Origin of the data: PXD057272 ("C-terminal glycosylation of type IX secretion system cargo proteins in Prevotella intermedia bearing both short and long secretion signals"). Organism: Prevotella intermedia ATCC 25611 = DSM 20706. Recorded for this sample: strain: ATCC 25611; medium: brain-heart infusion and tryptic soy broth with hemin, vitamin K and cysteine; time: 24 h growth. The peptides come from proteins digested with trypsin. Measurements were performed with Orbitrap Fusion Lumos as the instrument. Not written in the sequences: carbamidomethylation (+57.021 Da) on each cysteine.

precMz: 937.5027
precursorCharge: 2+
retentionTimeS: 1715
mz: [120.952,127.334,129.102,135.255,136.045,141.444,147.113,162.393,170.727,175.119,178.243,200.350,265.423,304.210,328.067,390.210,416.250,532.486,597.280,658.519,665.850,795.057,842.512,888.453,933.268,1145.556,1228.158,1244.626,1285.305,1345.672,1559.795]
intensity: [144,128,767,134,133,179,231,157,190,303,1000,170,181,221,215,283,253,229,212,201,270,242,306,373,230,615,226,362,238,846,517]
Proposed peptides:
1) SVKTITVEQGVGVGETNR (prob. 90%)
Mods: none; Formula: C78H136N24O29; Calculated monoisotopic mass: 1872.9905 Da; Share of listed intensity explained: 37%; Backbone bonds with an ion: 8 of 17; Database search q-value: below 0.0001; Observed mass: 1872.991 Da
Annotation: y1 (175.119) | y3 (390.210) | y9 (888.453) | y11 (1145.556) | y12 (1244.626) | y13 (1345.672) | y15 (1559.795) | b4 (416.250)